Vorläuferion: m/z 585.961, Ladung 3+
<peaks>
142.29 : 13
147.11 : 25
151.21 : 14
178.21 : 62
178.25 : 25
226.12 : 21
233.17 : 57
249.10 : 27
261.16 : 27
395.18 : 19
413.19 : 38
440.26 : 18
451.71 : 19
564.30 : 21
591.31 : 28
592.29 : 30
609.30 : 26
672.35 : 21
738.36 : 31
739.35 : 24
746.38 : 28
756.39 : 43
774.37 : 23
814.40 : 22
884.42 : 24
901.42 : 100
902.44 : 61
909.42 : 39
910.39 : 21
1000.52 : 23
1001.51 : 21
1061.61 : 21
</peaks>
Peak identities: 147.11 is y1, 440.26 is y4, 814.40 is y7, 901.42 is y8, 672.35 is y12 2+, 413.19 is b3, 609.30 is b5, 756.39 is b6, 249.10 is b2-NH3, 395.18 is b3-H2O, 591.31 is b5-H2O, 592.29 is b5-NH3, 738.36 is b6-H2O, 739.35 is b6-NH3
Leading candidate: QHFPVFVSDQMVGHK
Confidence: 0.99
Competing matches: none in contention
Formula: C80H118N22O21S | Theoretical neutral mass: 1754.8563 Da | Share of listed intensity explained: 47% | Backbone bonds with an ion: 7 of 14 | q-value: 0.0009 | Observed mass: 1754.861 Da | Order not fixed by the main ion series: Q1-F3, P4-V5, D9-M11, V12-H14

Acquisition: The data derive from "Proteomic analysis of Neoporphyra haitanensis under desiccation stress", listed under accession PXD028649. This sample is of Pyropia haitanensis origin. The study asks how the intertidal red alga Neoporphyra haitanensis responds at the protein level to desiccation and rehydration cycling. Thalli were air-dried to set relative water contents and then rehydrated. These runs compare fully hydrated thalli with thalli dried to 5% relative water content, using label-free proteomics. Recorded for this sample: material: thalli; treatment: hydrated (control). The protein sample was treated with trypsin for digestion. How were the spectra acquired? On Orbitrap Fusion Lumos, using HCD.